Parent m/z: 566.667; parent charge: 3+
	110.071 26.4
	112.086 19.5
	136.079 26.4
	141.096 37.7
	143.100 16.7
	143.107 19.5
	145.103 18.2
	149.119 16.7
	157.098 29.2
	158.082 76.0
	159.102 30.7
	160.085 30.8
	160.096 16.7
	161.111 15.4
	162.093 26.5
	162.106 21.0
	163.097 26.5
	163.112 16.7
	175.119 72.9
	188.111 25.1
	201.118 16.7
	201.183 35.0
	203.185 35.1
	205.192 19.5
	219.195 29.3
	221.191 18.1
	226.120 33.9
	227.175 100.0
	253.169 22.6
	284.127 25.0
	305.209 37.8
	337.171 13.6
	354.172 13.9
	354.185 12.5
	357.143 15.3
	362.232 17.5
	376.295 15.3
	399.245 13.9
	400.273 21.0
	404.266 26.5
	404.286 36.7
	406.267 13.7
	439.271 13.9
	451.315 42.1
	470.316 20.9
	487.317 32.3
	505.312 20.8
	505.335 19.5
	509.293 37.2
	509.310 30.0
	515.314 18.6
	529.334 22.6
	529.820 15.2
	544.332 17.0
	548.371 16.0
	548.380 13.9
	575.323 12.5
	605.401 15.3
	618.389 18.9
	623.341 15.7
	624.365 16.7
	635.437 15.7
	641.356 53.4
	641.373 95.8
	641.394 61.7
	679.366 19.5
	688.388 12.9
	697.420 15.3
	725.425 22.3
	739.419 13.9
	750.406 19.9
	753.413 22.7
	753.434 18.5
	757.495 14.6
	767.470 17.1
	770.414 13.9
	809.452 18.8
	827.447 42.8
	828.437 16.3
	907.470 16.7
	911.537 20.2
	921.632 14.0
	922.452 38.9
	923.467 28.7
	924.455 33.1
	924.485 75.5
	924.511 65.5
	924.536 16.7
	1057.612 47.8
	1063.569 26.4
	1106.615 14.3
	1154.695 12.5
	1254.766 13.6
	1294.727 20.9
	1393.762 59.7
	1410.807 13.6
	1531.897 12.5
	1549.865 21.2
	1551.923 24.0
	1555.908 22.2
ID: (itraq8)-VTLRPGEPQQLR (0.99)
Modifications: an iTRAQ 8-plex tag on the N-terminus; Calculated mass: 1696.9891 Da; Intensity explained: 25%; Bond coverage: 9 of 11; Protein match: Integrin beta (ITGB7, A0ABI8AMW1); Residues: 130-141; Organism: Felis catus; Precursor neutral mass: 1696.979 Da; Residues whose order the peaks leave open: L3-R4
Peak labels:
175.119 y1
641.373 y5
770.414 y6
827.447 y7
924.485 y8
1294.727 y11
404.286 b1
505.335 b2
1057.612 b7
1154.695 b8
1410.807 b10
907.470 y8-NH3
1063.569 y9-NH3
487.317 b2-H2O
757.495 b4-NH3
1393.762 b10-NH3
753.434 b11-H2O^2
284.127 internal-PGE
112.086 Imm-R-NH3

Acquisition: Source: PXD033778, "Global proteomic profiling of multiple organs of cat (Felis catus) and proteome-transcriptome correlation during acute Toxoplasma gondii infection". Sample from Felis catus. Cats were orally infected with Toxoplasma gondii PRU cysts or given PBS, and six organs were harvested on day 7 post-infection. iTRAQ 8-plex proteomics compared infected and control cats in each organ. Recorded for this sample: time: 7 days post-infection. The protease used was trypsin. Spectrometer: TripleTOF 5600.